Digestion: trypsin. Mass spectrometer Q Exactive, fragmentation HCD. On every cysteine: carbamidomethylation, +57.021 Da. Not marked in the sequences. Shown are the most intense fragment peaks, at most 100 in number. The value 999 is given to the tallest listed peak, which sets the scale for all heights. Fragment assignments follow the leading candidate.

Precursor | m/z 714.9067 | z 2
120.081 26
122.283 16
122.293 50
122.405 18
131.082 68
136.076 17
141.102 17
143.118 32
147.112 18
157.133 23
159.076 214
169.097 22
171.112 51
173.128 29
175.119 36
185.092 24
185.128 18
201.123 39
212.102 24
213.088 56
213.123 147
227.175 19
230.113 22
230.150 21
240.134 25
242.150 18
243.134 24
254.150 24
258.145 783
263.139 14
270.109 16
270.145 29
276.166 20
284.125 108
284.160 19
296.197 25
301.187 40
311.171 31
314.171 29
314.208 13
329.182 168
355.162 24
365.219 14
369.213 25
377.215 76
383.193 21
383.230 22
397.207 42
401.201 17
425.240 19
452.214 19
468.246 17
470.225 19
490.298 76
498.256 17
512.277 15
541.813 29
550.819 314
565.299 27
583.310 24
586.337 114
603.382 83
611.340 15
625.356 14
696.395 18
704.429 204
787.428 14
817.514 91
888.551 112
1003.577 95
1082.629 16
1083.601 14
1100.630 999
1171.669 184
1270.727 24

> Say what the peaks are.
175.119: y1, 276.166: y2, 377.215: y3, 490.298: y4, 603.382: y5, 704.429: y6, 817.514: y7, 888.551: y8, 1003.577: y9, 1100.630: y10, 550.819: y10++, 1171.669: y11, 586.337: y11++, 1270.727: y12, 159.076: b2, 258.145: b3, 329.182: b4, 1082.629: y10-H2O, 1083.601: y10-NH3, 541.813: y10-H2O++, 240.134: b3-H2O, 311.171: b4-H2O, 131.082: a2, 230.150: a3, 301.187: a4, 141.102: int. AP-CO, 143.118: int. AV-CO, 157.133: int. AL-CO, 169.097: int. AP, 171.112: int. AV, 185.092: int. PD-CO, 185.128: int. AL, 213.088: int. PD, 227.175: int. LL, 242.150: int. AVA, 284.125: int. APD, 355.162: int. APDA, 383.193: int. VAPD, 397.207: int. PDAL, 401.201: int. DALT, 498.256: int. PDALT, 611.340: int. PDALTL

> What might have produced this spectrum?
1. SAVAPDALTLLTTR - 99%